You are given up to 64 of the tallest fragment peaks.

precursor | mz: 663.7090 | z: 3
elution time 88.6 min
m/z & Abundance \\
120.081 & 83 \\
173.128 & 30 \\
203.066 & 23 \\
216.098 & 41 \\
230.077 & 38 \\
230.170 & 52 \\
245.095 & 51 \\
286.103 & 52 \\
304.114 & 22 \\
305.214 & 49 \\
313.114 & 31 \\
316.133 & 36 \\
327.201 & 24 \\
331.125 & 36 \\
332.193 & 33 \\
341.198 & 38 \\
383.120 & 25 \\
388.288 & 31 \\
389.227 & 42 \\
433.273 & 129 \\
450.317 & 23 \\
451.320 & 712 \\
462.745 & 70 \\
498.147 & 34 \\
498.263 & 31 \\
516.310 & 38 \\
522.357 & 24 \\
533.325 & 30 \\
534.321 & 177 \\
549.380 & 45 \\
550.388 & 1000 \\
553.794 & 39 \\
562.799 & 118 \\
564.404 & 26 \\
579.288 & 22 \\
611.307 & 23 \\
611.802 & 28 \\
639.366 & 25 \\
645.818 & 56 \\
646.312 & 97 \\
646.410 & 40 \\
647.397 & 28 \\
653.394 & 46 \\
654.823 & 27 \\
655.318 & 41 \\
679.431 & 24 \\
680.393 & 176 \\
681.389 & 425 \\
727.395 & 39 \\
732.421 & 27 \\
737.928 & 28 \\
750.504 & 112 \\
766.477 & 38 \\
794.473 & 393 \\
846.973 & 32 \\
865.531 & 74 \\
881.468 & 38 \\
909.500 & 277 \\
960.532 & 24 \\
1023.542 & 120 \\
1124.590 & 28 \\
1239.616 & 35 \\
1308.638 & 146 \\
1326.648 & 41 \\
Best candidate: (+304.21)-QTFIDNTDSIVK(+304.21) - 0.99
Modifications: a TMTpro tag on the N-terminus and a TMTpro tag on K12
Elemental formula: C76[13C]14H147N17[15N]4O28
Calculated mass: 1988.1076 Da
Cleavages seen: 11 of 11
Source protein: Ras GTPase-activating-like protein IQGAP2 (IQGAP2, Q13576)
Location: 715-726
Taxon: Homo sapiens
Neutral mass: 1988.105 Da
Stretches of unproven order: none
Fragment matches:
* 120.081 = immonium F
* 203.066 = internal DS
* 216.098 = internal NT
* 230.077 = internal DN
* 286.103 = internal TDS-H2O
* 304.114 = internal TDS
* 305.214 = tag ion
* 313.114 = internal DNT-H2O
* 331.125 = internal DNT
* 433.273 = b1
* 451.320 = y1
* 516.310 = b2-H2O
* 534.321 = b2
* 550.388 = y2
* 653.394 = a3
* 681.389 = b3
* 750.504 = y4
* 766.477 = a4
* 794.473 = b4
* 865.531 = y5
* 909.500 = b5
* 1023.542 = b6
* 1124.590 = b7
* 1239.616 = b8
* 1308.638 = b9-H2O
* 1326.648 = b9

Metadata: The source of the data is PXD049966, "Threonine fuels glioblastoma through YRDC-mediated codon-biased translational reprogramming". Source organism: Homo sapiens. The study asks how threonine and the tRNA t6A-modifying enzyme YRDC support elevated translation in glioblastoma stem cells. Proteomes of patient-derived glioblastoma stem cells grown in control or threonine-altered medium were compared using multiplexed TMTpro labelling. Sample conditions: strain: GSC456; material: glioblastoma stem cells; health: glioblastoma; fraction: 04. Digestion was done with trypsin. Data were collected with HCD fragmentation on Orbitrap Fusion Lumos.